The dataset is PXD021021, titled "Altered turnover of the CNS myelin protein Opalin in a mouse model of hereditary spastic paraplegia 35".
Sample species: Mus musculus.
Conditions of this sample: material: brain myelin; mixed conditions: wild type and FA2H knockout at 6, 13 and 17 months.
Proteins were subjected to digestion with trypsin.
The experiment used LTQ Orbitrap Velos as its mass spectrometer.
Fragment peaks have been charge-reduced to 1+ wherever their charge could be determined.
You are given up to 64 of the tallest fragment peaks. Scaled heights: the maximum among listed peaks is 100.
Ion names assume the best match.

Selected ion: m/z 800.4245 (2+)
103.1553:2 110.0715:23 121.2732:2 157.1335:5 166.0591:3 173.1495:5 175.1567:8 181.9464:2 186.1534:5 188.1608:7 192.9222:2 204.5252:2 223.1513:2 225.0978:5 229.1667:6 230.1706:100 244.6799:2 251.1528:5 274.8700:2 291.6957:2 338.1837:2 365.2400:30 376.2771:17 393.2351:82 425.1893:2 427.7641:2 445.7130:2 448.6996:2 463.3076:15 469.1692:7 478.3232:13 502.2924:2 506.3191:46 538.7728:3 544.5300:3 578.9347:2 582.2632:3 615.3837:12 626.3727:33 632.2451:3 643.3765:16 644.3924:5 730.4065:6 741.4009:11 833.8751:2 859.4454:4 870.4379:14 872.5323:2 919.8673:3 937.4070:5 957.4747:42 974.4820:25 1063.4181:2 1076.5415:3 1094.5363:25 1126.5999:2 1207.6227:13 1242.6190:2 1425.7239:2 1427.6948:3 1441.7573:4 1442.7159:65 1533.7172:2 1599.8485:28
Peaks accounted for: H immonium at 110.0715; int(HS) at 225.0978; tag ion at 230.1706; int(IH) at 251.1528; int(IHS) at 338.1837; a1 at 365.2400; y1 at 376.2771; b1 at 393.2351; y2 at 463.3076; int(HSED) at 469.1692; a2 at 478.3232; b2 at 506.3191; a3 at 615.3837; y3 at 626.3727; b3 at 643.3765; b4 at 730.4065; y4 at 741.4009; b5 at 859.4454; y5 at 870.4379; y6 at 957.4747; b6 at 974.4820; y7 at 1094.5363; y8 at 1207.6227; precursor at 1599.8485
Candidate peptides: {"[TMT6plex]-YIHSEDYSK[TMT6plex]": "confident"}
PTMs: a TMT 6/10/11-plex tag on the N-terminus and a TMT 6/10/11-plex tag on K9
Molecular formula: C67[13C]8H112N14[15N]2O22
Monoisotopic mass: 1598.8346 Da
Matched intensity: 76%
Source protein: CD82 antigen (Cd82, P40237)
Residues: 254-262
Neutral mass: 1598.834 Da